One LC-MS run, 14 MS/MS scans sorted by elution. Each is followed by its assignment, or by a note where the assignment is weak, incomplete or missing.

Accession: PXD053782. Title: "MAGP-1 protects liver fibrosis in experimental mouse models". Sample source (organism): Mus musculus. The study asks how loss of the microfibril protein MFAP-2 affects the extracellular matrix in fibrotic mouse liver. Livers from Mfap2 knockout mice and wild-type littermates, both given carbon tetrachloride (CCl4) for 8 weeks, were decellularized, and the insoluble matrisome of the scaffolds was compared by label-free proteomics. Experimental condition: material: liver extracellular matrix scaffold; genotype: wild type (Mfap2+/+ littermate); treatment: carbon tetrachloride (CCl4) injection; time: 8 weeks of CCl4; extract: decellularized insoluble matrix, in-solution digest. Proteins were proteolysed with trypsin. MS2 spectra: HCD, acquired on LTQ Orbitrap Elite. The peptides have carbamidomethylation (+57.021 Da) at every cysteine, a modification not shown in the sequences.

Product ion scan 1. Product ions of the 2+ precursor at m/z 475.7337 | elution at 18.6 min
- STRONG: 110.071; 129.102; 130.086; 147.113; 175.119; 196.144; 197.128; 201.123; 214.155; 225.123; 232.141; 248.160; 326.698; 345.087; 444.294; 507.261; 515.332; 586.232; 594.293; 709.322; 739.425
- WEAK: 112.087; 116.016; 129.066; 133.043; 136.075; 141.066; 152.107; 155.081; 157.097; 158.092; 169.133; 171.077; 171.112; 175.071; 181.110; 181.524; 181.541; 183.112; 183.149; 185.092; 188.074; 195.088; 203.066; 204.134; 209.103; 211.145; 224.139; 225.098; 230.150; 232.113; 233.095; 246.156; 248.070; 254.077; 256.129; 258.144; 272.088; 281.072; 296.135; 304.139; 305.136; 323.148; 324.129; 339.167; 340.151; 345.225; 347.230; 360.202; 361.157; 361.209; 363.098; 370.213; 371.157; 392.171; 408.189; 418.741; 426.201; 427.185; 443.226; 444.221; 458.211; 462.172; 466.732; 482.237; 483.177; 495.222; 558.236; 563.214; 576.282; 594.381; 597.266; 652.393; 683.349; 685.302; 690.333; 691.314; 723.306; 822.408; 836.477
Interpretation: QLDSCVTK
Estimated confidence: 99%
Alternatives: -
Error: -1.1 ppm
Cleavages seen: 7 of 7
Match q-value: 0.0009
Source protein: Protein FAM136A (Fam136a, Q9CR98)
Taxon: Mus musculus
Precursor neutral mass: 949.453 Da
Marked peaks: 147.113 (y1+) | 248.160 (y2+) | 347.230 (y3+) | 507.261 (y4+) | 594.293 (y5+) | 709.322 (y6+) | 822.408 (y7+) | 129.102 (y1-H2O+) | 130.086 (y1-NH3+) | 230.150 (y2-H2O+) | 576.282 (y5-H2O+) | 691.314 (y6-H2O+) | 224.139 (b2-H2O+) | 225.123 (b2-NH3+) | 339.167 (b3-H2O+) | 340.151 (b3-NH3+) | 426.201 (b4-H2O+) | 427.185 (b4-NH3+) | 586.232 (b5-H2O+) | 685.302 (b6-H2O+) | 214.155 (a2+) | 466.732 (prec-H2O++) | 345.087 (int(DSC-H2O)) | 361.157 (int(CVT)) | 363.098 (int(DSC)) | 133.043 (C(cam) immonium)
Likely interfering peptide: IPSHAVVAR, 2+, precursor 475.28. Ions: 175.119 (y1+) | 211.145 (b2+) | 246.156 (y2+) | 345.225 (y3+) | 444.294 (y4+) | 515.332 (y5+) | 652.393 (y6+) | 739.425 (y7+) | 836.477 (y8+)

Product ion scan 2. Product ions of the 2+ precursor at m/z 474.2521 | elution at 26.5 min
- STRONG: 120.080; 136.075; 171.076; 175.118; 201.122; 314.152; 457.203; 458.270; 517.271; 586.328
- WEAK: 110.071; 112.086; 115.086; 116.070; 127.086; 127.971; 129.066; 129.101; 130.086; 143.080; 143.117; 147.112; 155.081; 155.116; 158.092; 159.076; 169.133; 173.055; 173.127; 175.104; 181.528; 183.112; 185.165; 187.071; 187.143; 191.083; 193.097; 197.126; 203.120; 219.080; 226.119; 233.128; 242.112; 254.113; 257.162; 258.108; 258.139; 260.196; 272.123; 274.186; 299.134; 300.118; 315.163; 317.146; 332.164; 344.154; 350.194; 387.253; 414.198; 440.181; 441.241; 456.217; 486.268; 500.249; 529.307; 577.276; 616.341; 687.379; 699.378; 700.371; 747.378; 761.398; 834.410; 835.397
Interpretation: LSMVPSSAR
Estimated confidence: 99%
Alternatives: -
Error: -1.0 ppm
Cleavages seen: 5 of 8
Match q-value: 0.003
Source protein: FAD synthase (Flad1, Q8R123)
Taxon: Mus musculus
Precursor neutral mass: 946.490 Da
Marked peaks: 175.118 (y1+) | 517.271 (y5+) | 616.341 (y6+) | 747.378 (y7+) | 834.410 (y8+) | 201.122 (b2+) | 332.164 (b3+) | 158.092 (y1-NH3+) | 500.249 (y5-NH3+) | 183.112 (b2-H2O+) | 314.152 (b3-H2O+) | 173.127 (a2+) | 254.113 (int(PSS-H2O)) | 272.123 (int(PSS)) | 112.086 (R-NH3 immonium)

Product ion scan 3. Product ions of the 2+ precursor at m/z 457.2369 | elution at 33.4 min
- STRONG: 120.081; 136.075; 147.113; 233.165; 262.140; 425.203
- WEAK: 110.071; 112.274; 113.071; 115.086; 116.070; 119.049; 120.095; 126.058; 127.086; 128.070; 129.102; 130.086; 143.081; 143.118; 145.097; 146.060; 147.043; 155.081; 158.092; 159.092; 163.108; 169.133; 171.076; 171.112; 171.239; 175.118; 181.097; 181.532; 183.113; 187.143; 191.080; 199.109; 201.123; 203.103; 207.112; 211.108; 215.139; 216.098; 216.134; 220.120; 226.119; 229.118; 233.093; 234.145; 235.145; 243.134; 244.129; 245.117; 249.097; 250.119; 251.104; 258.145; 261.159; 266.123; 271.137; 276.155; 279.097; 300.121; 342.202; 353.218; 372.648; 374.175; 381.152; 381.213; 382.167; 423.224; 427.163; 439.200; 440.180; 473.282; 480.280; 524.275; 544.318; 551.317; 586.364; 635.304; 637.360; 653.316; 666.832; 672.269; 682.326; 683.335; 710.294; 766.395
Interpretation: FLEVYDK
Estimated confidence: 99%
Alternatives: -
Error: -0.0 ppm
Cleavages seen: 6 of 6
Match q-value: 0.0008
Precursor neutral mass: 912.459 Da
Marked peaks: 147.113 (y1+) | 262.140 (y2+) | 425.203 (y3+) | 524.275 (y4+) | 653.316 (y5+) | 766.395 (y6+) | 261.159 (b2+) | 129.102 (y1-H2O+) | 130.086 (y1-NH3+) | 244.129 (y2-H2O+) | 245.117 (y2-NH3+) | 635.304 (y5-H2O+) | 233.165 (a2+) | 201.123 (int(EV-CO)) | 211.108 (int(EV-H2O)) | 215.139 (int(LE-CO)) | 229.118 (int(EV)) | 243.134 (int(LE)) | 251.104 (int(YD-CO)) | 279.097 (int(YD)) | 342.202 (int(LEV)) | 120.081 (F immonium) | 136.075 (Y immonium)

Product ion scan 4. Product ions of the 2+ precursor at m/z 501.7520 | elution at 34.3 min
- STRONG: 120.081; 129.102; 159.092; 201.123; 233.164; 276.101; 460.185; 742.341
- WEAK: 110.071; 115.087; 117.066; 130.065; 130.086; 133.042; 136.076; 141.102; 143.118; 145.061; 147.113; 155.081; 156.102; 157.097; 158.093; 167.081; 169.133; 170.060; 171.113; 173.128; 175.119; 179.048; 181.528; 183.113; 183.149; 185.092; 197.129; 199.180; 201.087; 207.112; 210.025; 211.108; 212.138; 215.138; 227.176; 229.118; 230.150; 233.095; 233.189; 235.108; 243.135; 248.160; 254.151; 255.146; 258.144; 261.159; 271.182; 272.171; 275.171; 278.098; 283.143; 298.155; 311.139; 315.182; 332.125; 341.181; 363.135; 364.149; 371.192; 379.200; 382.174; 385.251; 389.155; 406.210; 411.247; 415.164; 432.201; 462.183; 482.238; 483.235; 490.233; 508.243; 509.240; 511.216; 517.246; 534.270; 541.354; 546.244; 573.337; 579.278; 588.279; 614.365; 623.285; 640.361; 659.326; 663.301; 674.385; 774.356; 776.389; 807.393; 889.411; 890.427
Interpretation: IFYAEMTK
Estimated confidence: 99%
Alternatives: -
Error: +0.2 ppm
Cleavages seen: 7 of 7
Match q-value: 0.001
Source protein: Protein mono-ADP-ribosyltransferase PARP9 (Parp9, Q8CAS9)
Taxon: Mus musculus
Precursor neutral mass: 1001.489 Da
Marked peaks: 147.113 (y1+) | 248.160 (y2+) | 379.200 (y3+) | 508.243 (y4+) | 579.278 (y5+) | 742.341 (y6+) | 889.411 (y7+) | 261.159 (b2+) | 129.102 (y1-H2O+) | 130.086 (y1-NH3+) | 230.150 (y2-H2O+) | 490.233 (y4-H2O+) | 406.210 (b3-H2O+) | 233.164 (a2+) | 332.125 (int(AEM)) | 364.149 (int(YAE)) | 382.174 (int(FYA)) | 511.216 (int(FYAE)) | 120.081 (F immonium) | 136.076 (Y immonium)

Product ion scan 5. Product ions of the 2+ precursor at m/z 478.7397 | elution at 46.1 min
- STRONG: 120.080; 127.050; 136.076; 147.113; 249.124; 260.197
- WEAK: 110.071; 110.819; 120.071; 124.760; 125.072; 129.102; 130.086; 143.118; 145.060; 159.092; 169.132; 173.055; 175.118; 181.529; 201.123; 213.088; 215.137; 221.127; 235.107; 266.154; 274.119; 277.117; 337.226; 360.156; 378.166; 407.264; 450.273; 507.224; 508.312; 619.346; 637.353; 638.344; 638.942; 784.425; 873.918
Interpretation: GDFETFIK
Estimated confidence: 99%
Alternatives: -
Error: -0.3 ppm
Cleavages seen: 6 of 7
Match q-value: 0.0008
Source protein: ATP-binding cassette sub-family F member 3 (Abcf3, Q8K268)
Taxon: Mus musculus
Precursor neutral mass: 955.465 Da
Marked peaks: 147.113 (y1+) | 260.197 (y2+) | 407.264 (y3+) | 508.312 (y4+) | 637.353 (y5+) | 784.425 (y6+) | 173.055 (b2+) | 129.102 (y1-H2O+) | 130.086 (y1-NH3+) | 619.346 (y5-H2O+) | 145.060 (a2+) | 221.127 (int(TF-CO)) | 249.124 (int(TF)) | 277.117 (int(FE)) | 360.156 (int(FET-H2O)) | 378.166 (int(FET)) | 120.080 (F immonium)

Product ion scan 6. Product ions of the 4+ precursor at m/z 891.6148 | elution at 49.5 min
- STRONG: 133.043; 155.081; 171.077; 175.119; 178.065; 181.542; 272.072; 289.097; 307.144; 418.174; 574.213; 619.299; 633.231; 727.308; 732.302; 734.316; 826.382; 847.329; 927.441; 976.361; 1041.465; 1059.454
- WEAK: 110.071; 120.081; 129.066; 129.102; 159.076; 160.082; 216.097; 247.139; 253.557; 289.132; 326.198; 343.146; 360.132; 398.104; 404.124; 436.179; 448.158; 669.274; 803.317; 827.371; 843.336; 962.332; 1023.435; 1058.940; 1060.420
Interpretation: TGACQDVDECQAIPGMCQGGNCINTVGSFECK
Estimated confidence: 90%
Alternatives: -
Error: -1.4 ppm
Cleavages seen: 11 of 31
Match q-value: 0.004
Source protein: Fibrillin-1 (Fbn1, Q61554)
Taxon: Mus musculus
Precursor neutral mass: 3562.430 Da
Marked peaks: 307.144 (y2+) | 436.179 (y3+) | 727.308 (y6+) | 826.382 (y7+) | 927.441 (y8+) | 1041.465 (y9+) | 159.076 (b2+) | 633.231 (b6+) | 732.302 (b7+) | 847.329 (b8+) | 976.361 (b9+) | 129.102 (y1-H2O+) | 289.132 (y2-H2O+) | 418.174 (y3-H2O+) | 734.316 (y13-H2O++) | 129.066 (int(GA)) | 155.081 (int(PG)) | 216.097 (int(NT)) | 289.097 (int(CQ)) | 360.132 (int(ACQ)) | 404.124 (int(CQD)) | 574.213 (int(PGMCQ)) | 120.081 (F immonium) | 133.043 (C(cam) immonium)

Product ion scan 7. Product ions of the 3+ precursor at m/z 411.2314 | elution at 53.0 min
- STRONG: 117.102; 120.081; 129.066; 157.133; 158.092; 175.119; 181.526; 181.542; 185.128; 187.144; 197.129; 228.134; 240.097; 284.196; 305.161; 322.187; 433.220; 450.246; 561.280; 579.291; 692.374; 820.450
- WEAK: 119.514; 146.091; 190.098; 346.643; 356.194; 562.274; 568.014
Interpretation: ALVQQLEQFR
Estimated confidence: 99%
Alternatives: -
Error: +0.2 ppm
Cleavages seen: 7 of 9
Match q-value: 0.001
Source protein: Apolipoprotein A-IV (Apoa4, P06728)
Taxon: Mus musculus
Precursor neutral mass: 1230.672 Da
Marked peaks: 175.119 (y1+) | 322.187 (y2+) | 450.246 (y3+) | 579.291 (y4+) | 692.374 (y5+) | 185.128 (b2+) | 284.196 (b3+) | 158.092 (y1-NH3+) | 305.161 (y2-NH3+) | 433.220 (y3-NH3+) | 561.280 (y4-H2O+) | 157.133 (a2+) | 228.134 (int(VQ)) | 356.194 (int(VQQ)) | 120.081 (F immonium)

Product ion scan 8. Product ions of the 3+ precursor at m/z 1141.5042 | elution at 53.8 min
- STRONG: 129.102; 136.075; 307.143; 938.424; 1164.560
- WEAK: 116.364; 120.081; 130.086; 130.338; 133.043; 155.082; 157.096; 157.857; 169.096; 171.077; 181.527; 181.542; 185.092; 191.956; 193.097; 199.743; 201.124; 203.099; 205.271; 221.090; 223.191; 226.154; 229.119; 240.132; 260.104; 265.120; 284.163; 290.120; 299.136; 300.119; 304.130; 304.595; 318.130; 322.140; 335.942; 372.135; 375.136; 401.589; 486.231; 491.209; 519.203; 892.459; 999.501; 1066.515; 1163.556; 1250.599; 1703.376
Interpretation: VGYTTDISGTACVDLDECSQSPKPCNFICK
Estimated confidence: 60%
Alternatives: -
Precursor neutral mass: 3421.491 Da
Marked peaks: 307.143 (y2+) | 938.424 (y7+) | 1163.556 (y9+) | 1250.599 (y10+) | 157.096 (b2+) | 1066.515 (b11+) | 130.086 (y1-NH3+) | 290.120 (y2-NH3+) | 129.102 (a2+) | 185.092 (int(SP)) | 193.097 (int(GY-CO)) | 201.124 (int(IS)) | 221.090 (int(GY)) | 226.154 (int(PK)) | 229.119 (int(DI)) | 260.104 (int(CV)) | 265.120 (int(YT)) | 300.119 (int(TTD-H2O)) | 304.130 (int(GYT-H2O)) | 318.130 (int(TTD)) | 322.140 (int(GYT)) | 372.135 (int(PCN)) | 375.136 (int(CVD)) | 519.203 (int(PCNF)) | 120.081 (F immonium) | 133.043 (C(cam) immonium) | 136.075 (Y immonium) | 1164.560 (y9+ isotope)

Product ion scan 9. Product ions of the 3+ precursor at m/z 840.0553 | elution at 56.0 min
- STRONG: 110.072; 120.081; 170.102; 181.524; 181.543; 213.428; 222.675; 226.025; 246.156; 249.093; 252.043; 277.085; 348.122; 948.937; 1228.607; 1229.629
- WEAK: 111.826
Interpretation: M[Oxidation]EAAGFTVSGADHPICPVMLGDAR
Estimated confidence: 60%
Alternatives: -
Precursor neutral mass: 2517.144 Da
Marked peaks: 246.156 (y2+) | 1228.607 (y11+) | 277.085 (b2+) | 348.122 (b3+) | 249.093 (a2+) | 110.072 (H immonium) | 120.081 (F immonium)

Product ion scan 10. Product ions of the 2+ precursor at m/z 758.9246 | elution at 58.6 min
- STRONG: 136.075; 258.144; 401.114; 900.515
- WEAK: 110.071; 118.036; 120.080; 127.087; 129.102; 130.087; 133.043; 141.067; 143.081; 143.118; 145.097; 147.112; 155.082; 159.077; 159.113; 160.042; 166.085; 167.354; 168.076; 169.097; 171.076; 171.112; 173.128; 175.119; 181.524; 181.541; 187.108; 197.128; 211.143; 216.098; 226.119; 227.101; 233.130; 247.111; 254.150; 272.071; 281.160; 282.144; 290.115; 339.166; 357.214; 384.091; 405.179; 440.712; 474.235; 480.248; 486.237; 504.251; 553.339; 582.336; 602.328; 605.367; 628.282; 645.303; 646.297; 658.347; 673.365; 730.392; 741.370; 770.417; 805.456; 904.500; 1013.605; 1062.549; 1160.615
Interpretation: TGVVM[Oxidation]IPGVSQLTAK
Estimated confidence: 90%
Alternatives: -
Error: +1.0 ppm
Cleavages seen: 6 of 14
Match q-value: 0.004
Source protein: Acyl-coenzyme A synthetase ACSM5, mitochondrial (Acsm5, Q8BGA8)
Taxon: Mus musculus
Precursor neutral mass: 1515.835 Da
Marked peaks: 147.112 (y1+) | 900.515 (y9+) | 1013.605 (y10+) | 1160.615 (y11+) | 159.077 (b2+) | 258.144 (b3+) | 357.214 (b4+) | 504.251 (b5+) | 129.102 (y1-H2O+) | 130.087 (y1-NH3+) | 141.067 (b2-H2O+) | 486.237 (b5-H2O+) | 254.150 (int(PGV))

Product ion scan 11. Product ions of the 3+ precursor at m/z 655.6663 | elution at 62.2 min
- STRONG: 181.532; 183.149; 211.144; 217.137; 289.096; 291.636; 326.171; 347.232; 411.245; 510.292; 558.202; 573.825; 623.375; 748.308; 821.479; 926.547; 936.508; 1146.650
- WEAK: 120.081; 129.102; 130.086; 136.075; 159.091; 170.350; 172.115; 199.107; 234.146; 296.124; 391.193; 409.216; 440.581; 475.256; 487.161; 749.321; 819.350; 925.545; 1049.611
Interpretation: MLQGTCGAPIDPTIYLSK
Estimated confidence: 90%
Alternatives: -
Error: +1.2 ppm
Cleavages seen: 8 of 17
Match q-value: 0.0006
Source protein: Cytochrome P450 2A12 (Cyp2a12, P56593)
Taxon: Mus musculus
Precursor neutral mass: 1963.977 Da
Marked peaks: 234.146 (y2+) | 347.232 (y3+) | 510.292 (y4+) | 623.375 (y5+) | 821.479 (y7+) | 411.245 (y7++) | 936.508 (y8+) | 1146.650 (y10+) | 573.825 (y10++) | 748.308 (b7+) | 819.350 (b8+) | 129.102 (y1-H2O+) | 130.086 (y1-NH3+) | 217.137 (a2+) | 183.149 (int(PI-CO)) | 199.107 (int(PT)) | 211.144 (int(PI)) | 289.096 (int(CGA)) | 326.171 (int(PID)) | 475.256 (int(PTIY)) | 136.075 (Y immonium)

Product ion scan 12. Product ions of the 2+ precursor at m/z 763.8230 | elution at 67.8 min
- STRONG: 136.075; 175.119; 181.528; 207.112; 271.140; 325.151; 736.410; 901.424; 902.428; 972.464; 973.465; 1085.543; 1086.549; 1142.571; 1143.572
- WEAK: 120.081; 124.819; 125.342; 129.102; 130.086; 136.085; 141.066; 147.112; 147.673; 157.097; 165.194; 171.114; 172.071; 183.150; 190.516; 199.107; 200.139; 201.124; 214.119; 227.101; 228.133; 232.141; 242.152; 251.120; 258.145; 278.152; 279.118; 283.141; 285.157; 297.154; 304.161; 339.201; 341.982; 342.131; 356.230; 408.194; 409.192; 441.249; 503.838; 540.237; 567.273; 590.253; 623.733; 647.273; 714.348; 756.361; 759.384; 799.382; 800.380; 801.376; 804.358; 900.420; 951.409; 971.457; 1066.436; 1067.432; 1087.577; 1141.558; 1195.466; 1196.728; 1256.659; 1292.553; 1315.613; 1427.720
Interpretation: AYPEDFYTMMMK
Estimated confidence: 90%
Alternatives: -
Error: +1.5 ppm
Cleavages seen: 7 of 11
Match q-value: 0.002
Source protein: Peroxisomal sarcosine oxidase (Pipox, Q9D826)
Taxon: Mus musculus
Precursor neutral mass: 1525.631 Da
Marked peaks: 147.112 (y1+) | 278.152 (y2+) | 409.192 (y3+) | 540.237 (y4+) | 951.409 (y7+) | 1066.436 (y8+) | 1195.466 (y9+) | 129.102 (y1-H2O+) | 130.086 (y1-NH3+) | 207.112 (a2+) | 304.161 (a3+) | 120.081 (F immonium) | 136.075 (Y immonium)
Likely interfering peptide: VGNLGLATSFFNER, 2+, precursor 762.89. Ions: 157.097 (b2+) | 175.119 (y1+) | 271.140 (b3+) | 900.420 (y7+) | 971.457 (y8+) | 1141.558 (y10+)

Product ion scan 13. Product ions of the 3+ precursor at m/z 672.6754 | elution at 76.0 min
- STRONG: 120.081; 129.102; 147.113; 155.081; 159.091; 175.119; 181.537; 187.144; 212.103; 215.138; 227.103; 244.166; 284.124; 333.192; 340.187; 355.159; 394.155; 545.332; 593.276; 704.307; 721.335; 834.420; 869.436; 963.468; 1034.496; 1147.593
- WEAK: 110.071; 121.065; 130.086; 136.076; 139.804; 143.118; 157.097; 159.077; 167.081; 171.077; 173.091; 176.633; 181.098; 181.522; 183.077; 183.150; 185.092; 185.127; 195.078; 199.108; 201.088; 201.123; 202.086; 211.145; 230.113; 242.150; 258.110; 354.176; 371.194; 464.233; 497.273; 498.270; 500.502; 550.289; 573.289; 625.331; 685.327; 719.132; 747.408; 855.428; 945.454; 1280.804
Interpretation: TLGTAAAGPELAELQEMWK
Estimated confidence: 99%
Alternatives: -
Error: +0.5 ppm
Cleavages seen: 10 of 18
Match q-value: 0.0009
Source protein: Spectrin beta chain (Sptbn2, Q68FG2)
Taxon: Mus musculus
Precursor neutral mass: 2015.004 Da
Marked peaks: 147.113 (y1+) | 333.192 (y2+) | 464.233 (y3+) | 593.276 (y4+) | 721.335 (y5+) | 834.420 (y6+) | 963.468 (y7+) | 1034.496 (y8+) | 1147.593 (y9+) | 215.138 (b2+) | 869.436 (b10+) | 129.102 (y1-H2O+) | 130.086 (y1-NH3+) | 704.307 (y5-NH3+) | 945.454 (y7-H2O+) | 497.273 (b6-H2O+) | 625.331 (b8-H2O+) | 187.144 (a2+) | 244.166 (a3+) | 155.081 (int(GP)) | 159.077 (int(GT)) | 173.091 (int(TA)) | 183.077 (int(AE-H2O)) | 185.127 (int(LA)) | 199.108 (int(PE-CO)) | 201.088 (int(AE)) | 212.103 (int(GTA-H2O)) | 227.103 (int(PE)) | 230.113 (int(GTA)) | 242.150 (int(LQ)) | 258.110 (int(QE)) | 284.124 (int(GPE)) | 340.187 (int(PEL)) | 355.159 (int(AGPE)) | 371.194 (int(ELQ)) | 159.091 (W immonium)

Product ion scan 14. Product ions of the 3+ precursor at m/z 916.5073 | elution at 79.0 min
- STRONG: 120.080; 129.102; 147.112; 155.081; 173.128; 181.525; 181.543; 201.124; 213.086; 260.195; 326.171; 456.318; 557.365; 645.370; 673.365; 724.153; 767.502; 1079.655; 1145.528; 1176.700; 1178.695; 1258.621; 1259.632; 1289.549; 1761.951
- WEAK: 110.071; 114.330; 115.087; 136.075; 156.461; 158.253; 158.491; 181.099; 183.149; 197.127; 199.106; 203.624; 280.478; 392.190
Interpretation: SLIPDLPLHPMDELPGGPTPITPVIK
Estimated confidence: 90%
Alternatives: -
Error: +0.8 ppm
Cleavages seen: 9 of 25
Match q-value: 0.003
Source protein: Arf-GAP with Rho-GAP domain, ANK repeat and PH domain-containing protein 1 (Arap1, Q4LDD4)
Taxon: Mus musculus
Precursor neutral mass: 2746.500 Da
Marked peaks: 147.112 (y1+) | 260.195 (y2+) | 456.318 (y4+) | 557.365 (y5+) | 767.502 (y7+) | 1079.655 (y11+) | 1176.700 (y12+) | 1761.951 (y17+) | 201.124 (b2+) | 129.102 (y1-H2O+) | 173.128 (a2+) | 155.081 (int(PG)) | 181.099 (int(PT-H2O)) | 197.127 (int(PV)) | 199.106 (int(PT)) | 213.086 (int(PD)) | 326.171 (int(IPD)) | 673.365 (int(PDLPLH)) | 110.071 (H immonium)